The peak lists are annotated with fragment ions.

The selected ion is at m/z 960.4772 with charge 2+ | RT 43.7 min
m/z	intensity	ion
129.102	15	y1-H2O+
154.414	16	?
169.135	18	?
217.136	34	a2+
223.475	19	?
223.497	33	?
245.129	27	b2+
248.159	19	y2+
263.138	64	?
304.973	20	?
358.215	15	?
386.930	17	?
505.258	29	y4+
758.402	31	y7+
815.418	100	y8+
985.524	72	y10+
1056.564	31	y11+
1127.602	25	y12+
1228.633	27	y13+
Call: LMATQM(+15.99)TAAGLGPGVEQTK (probable, 95%)
Modified residues: oxidation on M6
Formula: C80H138N22O28S2
Theoretical neutral mass: 1918.9492 Da
Explained intensity: 67%
Bond coverage: 9 of 18
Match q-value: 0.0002
Protein match: Symplekin (Sympk, Q80X82)
Taxon: Mus musculus
Observed mass: 1918.940 Da
Residues whose order the peaks leave open: L1-M2, A3-M6, G10-L11, P13-V15, E16-Q17, T18-K19

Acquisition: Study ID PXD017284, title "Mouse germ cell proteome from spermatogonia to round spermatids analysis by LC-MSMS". Taxonomy: Mus musculus. Sample details: material: male germ cells; fraction: fraction 4. Digestion: trypsin. Instrument used: Q Exactive HF. Fragmentation used: HCD.